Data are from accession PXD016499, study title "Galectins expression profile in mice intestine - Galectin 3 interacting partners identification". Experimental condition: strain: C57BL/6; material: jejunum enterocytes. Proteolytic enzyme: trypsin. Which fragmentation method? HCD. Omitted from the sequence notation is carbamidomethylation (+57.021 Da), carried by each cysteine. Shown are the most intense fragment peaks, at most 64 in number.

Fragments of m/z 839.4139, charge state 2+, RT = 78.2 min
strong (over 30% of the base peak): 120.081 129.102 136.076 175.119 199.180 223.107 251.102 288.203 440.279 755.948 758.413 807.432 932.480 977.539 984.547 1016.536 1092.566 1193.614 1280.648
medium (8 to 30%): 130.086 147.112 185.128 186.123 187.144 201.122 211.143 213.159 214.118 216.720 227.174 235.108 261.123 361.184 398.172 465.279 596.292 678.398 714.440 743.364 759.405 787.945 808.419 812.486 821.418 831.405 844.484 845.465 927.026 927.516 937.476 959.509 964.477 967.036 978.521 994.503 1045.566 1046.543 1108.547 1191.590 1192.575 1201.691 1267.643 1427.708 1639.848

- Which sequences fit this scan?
  SYFSTN[Deamidated]GIEYNIIR, high, 98%

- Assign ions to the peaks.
  120.081  imm F
136.076  imm Y
175.119  y(1)
223.107  a(2)
251.102  b(2)
288.203  y(2)
398.172  b(3)
678.398  y(5)
807.432  y(6)
977.539  y(8)
1092.566  y(9)
1193.614  y(10)
1280.648  y(11)
1427.708  y(12)